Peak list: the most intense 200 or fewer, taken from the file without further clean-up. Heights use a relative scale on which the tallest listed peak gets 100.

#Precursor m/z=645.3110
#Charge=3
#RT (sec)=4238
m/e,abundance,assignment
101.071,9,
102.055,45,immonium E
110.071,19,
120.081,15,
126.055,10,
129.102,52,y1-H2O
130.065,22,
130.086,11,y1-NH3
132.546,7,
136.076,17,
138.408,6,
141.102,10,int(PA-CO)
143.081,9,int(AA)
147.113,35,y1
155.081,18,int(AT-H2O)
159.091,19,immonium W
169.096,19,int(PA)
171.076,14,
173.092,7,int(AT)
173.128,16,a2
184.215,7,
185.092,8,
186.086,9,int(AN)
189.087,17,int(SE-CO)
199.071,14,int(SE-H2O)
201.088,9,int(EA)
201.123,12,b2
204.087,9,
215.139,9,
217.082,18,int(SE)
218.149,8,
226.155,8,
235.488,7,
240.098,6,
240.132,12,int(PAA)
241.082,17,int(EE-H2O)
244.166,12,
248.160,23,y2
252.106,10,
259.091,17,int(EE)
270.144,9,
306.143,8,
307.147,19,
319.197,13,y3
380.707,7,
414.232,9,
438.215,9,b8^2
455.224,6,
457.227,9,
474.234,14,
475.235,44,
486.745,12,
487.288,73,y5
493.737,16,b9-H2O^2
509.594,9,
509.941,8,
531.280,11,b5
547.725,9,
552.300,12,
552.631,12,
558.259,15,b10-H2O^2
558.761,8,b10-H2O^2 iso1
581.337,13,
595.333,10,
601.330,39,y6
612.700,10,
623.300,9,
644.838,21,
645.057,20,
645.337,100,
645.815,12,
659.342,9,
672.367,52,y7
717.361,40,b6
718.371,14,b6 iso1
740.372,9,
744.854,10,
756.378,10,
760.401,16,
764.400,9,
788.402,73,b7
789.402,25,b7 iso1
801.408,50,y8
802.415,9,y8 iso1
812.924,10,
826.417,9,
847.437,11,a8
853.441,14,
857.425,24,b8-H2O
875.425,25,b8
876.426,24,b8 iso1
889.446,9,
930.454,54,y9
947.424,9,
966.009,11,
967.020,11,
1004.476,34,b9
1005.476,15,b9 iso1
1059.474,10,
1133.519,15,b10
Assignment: SLRSSWASEEEANPAATK
Confidence: secure, 99%
Also possible: n/a
Molecular formula: C81H128N24O31
Precursor mass error: -3.4 ppm
Taxon: Homo sapiens
Observed mass: 1932.911 Da

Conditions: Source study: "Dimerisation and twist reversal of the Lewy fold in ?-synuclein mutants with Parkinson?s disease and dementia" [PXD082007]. Derived from Homo sapiens. Experimental condition: material: brain; extract: sarkosyl-insoluble fraction; method: label-free LC-MS/MS, Q Exactive Plus. Peptides were generated by digestion with trypsin. Which fragmentation method? HCD.